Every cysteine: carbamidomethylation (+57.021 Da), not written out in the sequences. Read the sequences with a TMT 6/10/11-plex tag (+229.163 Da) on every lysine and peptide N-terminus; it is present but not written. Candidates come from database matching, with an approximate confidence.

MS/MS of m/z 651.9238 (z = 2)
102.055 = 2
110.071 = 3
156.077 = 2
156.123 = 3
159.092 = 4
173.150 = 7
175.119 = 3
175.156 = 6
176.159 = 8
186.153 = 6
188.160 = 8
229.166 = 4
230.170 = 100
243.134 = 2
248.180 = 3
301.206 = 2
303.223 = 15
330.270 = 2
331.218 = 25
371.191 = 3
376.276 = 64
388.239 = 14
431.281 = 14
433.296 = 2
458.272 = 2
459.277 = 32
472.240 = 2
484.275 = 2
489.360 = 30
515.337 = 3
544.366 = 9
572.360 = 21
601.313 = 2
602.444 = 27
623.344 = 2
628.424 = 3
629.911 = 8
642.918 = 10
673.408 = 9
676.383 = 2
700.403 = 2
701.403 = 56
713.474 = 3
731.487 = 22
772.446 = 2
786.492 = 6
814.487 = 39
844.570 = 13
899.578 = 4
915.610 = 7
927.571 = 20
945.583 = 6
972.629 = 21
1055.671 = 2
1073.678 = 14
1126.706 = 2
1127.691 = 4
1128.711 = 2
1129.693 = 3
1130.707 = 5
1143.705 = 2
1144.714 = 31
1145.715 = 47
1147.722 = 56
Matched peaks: {"376.276": "y_1 +K", "489.360": "y_2 +L", "602.444": "y_3 +L", "731.487": "y_4 +E", "844.570": "y_5 +L", "915.610": "y_6 +A", "972.629": "y_7 +G", "331.218": "b_1 +T", "388.239": "b_2 +G", "459.277": "b_3 +A", "572.360": "b_4 +L", "701.403": "b_5 +E", "814.487": "b_6 +L", "927.571": "b_7 +L", "713.474": "y_4-H2O", "303.223": "a_1", "431.281": "a_3", "544.366": "a_4", "673.408": "a_5", "786.492": "a_6", "899.578": "a_7", "642.918": "precursor-H2O 2+", "243.134": "LE internal", "371.191": "GALE internal", "102.055": "immonium E", "230.170": "intact tag"}
Best candidate: TGALELLK
Match confidence: 0.99
Other contenders: none
PTMs: only the fixed ones
Monoisotopic mass: 1301.8324 Da
Precursor error: +0.5 ppm
Bond coverage: 7 of 7
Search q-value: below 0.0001
Protein match: Gelsolin (Gsn, Q68FP1)
Protein positions: 614-621
Protein's organism: Rattus norvegicus

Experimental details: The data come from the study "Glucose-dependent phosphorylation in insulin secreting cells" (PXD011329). The analysed material came from Rattus norvegicus. Recorded for this sample: strain: INS-1E; material: cell lysate; medium: Krebs-Ringer bicarbonate HEPES buffer; multiplexed conditions: high glucose 16.7 mM and low glucose 2.5 mM at 5, 30 and 60 min. Peptides were produced with trypsin as the protease. The mass spectrometer used for acquisition was LTQ Orbitrap Elite.